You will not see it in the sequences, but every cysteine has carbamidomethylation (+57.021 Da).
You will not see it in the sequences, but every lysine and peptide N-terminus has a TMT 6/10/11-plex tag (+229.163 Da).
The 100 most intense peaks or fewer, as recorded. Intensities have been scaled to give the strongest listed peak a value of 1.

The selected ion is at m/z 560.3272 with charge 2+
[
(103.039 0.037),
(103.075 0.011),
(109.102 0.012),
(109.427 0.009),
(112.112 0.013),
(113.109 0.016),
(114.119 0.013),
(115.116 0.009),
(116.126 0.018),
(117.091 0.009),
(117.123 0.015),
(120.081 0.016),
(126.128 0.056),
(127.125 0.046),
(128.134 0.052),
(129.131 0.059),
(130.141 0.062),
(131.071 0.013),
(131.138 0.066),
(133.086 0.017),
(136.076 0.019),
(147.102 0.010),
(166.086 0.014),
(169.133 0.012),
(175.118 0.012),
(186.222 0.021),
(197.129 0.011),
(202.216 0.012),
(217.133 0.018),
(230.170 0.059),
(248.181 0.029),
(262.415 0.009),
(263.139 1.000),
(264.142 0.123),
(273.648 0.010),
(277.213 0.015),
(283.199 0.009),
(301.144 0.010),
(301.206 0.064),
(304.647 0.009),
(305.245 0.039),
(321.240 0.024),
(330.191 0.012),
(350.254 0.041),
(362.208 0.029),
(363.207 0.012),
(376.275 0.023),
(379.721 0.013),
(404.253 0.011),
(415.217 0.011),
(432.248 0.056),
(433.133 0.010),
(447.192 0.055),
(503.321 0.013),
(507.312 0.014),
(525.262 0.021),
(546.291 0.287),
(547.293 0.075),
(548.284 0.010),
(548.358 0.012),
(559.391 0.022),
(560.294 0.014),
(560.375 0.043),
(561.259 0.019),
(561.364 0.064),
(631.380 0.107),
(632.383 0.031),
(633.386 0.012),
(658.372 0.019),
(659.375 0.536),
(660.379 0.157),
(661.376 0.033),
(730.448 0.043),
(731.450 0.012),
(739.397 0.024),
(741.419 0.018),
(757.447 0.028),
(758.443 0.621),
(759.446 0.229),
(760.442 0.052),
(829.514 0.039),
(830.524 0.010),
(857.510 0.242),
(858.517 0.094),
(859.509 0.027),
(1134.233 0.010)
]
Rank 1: AMNIVVPF
Posterior probability: 99%
Formula: C50[13C]4H87N10[15N]O12S
Calculated mass: 1118.6361 Da
Explained intensity: 82%
Backbone bonds with an ion: 7 of 7
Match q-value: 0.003
Protein: Iron-sulfur clusters transporter ABCB7, mitochondrial (Abcb7, Q61102)
Protein's organism: Mus musculus
Order not fixed by the main ion series: none
Annotated peaks: 120.081 imm F; 126.128 reporter; 127.125 reporter; 128.134 reporter; 129.131 reporter; 130.141 reporter; 131.138 reporter; 166.086 y1; 169.133 int. VP-28; 197.129 int. VP; 230.170 whole tag; 263.139 y2; 264.142 y2+i; 301.206 b1; 362.208 y3; 363.207 y3+i; 404.253 a2; 432.248 b2; 546.291 b3; 547.293 b3+i; 631.380 a4; 632.383 a4+i; 633.386 a4+2i; 659.375 b4; 660.379 b4+i; 730.448 a5; 731.450 a5+i; 741.419 b5-17; 758.443 b5; 759.446 b5+i; 760.442 b5+2i; 829.514 a6; 830.524 a6+i; 857.510 b6; 858.517 b6+i

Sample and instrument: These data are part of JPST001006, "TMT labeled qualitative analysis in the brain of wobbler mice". Sample organism: Mus musculus. Conditions of this sample: material: brain; tmt mix: wobbler and wild type; fraction: 5. Cleaved with trypsin. Which instrument? Q Exactive.